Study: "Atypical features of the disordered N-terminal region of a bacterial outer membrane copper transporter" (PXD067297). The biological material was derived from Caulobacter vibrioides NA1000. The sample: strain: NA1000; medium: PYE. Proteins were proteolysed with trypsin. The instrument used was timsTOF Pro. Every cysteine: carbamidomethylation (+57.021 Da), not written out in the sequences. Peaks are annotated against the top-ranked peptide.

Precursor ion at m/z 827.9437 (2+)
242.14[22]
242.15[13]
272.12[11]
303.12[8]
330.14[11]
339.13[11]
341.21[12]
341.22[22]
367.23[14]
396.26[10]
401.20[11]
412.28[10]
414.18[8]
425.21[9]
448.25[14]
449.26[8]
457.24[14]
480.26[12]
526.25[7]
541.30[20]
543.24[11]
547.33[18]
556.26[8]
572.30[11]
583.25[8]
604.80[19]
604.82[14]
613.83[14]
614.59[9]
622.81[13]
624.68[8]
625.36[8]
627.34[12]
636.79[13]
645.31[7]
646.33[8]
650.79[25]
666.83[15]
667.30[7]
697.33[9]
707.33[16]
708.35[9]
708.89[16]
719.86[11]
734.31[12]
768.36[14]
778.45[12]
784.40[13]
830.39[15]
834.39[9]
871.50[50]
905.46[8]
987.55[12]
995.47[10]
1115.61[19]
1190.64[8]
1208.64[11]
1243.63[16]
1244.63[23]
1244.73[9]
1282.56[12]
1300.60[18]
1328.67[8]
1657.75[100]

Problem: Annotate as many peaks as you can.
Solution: 448.25 = y4+; 547.33 = y5+ +V; 871.50 = y8+ +PNL; 1243.63 = y11+ +EEN; 242.15 = b3+ +AAV; 341.22 = b4+ +V; 541.30 = b6+ +AE; 995.47 = b10+; 1244.63 = y11+ iso1

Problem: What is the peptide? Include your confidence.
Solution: AAVVAEENPNLVLMGK
Confidence in the match: 99%